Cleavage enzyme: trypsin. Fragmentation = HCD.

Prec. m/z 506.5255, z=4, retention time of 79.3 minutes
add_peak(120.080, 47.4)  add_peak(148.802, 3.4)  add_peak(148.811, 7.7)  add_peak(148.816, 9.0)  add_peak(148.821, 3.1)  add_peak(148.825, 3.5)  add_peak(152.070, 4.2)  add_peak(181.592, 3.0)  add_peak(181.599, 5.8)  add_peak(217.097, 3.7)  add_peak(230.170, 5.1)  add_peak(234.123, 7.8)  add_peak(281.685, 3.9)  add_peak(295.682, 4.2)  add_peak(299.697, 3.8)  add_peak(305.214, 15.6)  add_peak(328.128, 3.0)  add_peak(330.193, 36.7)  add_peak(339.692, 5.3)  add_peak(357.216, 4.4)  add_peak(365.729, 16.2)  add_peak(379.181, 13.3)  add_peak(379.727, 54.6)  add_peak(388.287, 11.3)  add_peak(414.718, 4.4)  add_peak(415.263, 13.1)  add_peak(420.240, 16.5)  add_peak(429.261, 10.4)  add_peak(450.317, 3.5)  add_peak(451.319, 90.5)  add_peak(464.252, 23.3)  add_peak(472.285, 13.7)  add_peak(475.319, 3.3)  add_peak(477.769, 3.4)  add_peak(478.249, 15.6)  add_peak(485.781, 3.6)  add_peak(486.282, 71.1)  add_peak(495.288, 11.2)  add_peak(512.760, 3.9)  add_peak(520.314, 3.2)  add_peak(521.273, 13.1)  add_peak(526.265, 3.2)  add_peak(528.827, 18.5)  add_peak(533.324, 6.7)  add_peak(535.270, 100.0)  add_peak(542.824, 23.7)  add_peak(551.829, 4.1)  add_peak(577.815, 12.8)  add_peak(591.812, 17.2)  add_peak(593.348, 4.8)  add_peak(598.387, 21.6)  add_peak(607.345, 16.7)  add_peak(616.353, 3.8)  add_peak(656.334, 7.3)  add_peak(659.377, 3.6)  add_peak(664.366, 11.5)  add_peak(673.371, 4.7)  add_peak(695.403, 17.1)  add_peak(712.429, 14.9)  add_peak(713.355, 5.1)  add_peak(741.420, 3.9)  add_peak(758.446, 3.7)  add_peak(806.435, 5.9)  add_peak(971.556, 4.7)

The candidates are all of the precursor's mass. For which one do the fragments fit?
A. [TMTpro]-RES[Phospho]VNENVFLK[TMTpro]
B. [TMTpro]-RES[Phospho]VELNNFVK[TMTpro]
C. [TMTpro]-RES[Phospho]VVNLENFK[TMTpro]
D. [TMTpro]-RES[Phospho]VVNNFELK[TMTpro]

[TMTpro]-RES[Phospho]VVNLENFK[TMTpro], candidate C.

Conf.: almost certain
Fragment matches:
ion	m/z
immonium F	120.08
b2++	295.68
y2++	299.70
cleaved tag	305.21
b3-H3PO4++	330.19
b3++	379.18
b4-H3PO4++	379.73
b5-H3PO4++	429.26
y1	451.32
b5++	478.25
b6-H3PO4++	486.28
b6-H2O++	526.27
b6++	535.27
b7-H3PO4++	542.82
b7++	591.81
y2	598.39
b8-H3PO4++	607.35
b8++	656.33
b3-H3PO4	659.38
b9-H3PO4++	664.37
y3-NH3	695.40
y3	712.43
b9++	713.36
b4-H3PO4	758.45
b6-H3PO4	971.56